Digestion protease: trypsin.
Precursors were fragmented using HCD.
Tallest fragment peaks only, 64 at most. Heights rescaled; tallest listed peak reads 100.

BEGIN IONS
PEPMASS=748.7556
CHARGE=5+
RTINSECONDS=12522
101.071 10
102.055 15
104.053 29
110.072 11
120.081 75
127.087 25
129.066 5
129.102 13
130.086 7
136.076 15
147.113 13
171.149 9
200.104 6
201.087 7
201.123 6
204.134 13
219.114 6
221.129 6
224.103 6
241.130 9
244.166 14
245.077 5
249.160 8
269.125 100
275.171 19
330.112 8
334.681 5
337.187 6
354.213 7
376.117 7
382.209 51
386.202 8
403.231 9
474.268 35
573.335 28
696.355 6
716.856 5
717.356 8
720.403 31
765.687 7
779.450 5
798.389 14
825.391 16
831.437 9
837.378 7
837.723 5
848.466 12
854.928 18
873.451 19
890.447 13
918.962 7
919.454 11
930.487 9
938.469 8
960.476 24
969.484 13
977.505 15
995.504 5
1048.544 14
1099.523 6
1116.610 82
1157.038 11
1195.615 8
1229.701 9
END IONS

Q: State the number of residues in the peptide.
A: 35 residues.

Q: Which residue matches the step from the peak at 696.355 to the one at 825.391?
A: The observed gap, 129.036, agrees with the residue mass of glutamate (E), 129.043.

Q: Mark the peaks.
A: 101.071 = immonium Q, 102.055 = immonium E, 104.053 = immonium M, 110.072 = immonium H, 120.081 = immonium F, 129.066 = int GA, 129.102 = y1-H2O, 130.086 = y1-NH3, 136.076 = immonium Y, 147.113 = y1, 171.149 = a2, 200.104 = int AQ, 201.087 = int AE, 204.134 = y2, 219.114 = int FA, 245.077 = int ED, 275.171 = y3, 376.117 = int MED, 386.202 = y4-NH3, 403.231 = y4, 474.268 = y5, 573.335 = y6, 696.355 = b6, 716.856 = b14^2+, 717.356 = b14^2+ M+1, 720.403 = y7, 798.389 = b15^2+, 825.391 = b7, 831.437 = y8-NH3, 848.466 = y8, 854.928 = b16^2+, 890.447 = b17^2+, 918.962 = b18^2+, 938.469 = b8, 960.476 = y9-NH3, 969.484 = b19^2+, 977.505 = y9, 995.504 = b9, 1048.544 = y10, 1099.523 = b21^2+, 1157.038 = b22^2+, 1195.615 = y11

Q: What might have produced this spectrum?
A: VVSHC[+57.0215]LELGAASAHYIAGTMEDMTFAEQFVAQAGK [firm]

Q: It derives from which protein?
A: 11-beta-hydroxysteroid dehydrogenase 1 (HSD11B1, P28845), residues 74 to 108.

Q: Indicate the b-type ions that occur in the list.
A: b6, b7, b8, b9, b14, b15, b16, b17, b18, b19, b21 and b22.

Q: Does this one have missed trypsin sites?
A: No site was missed.

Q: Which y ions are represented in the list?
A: y1, y2, y3, y4, y5, y6, y7, y8, y9, y10 and y11.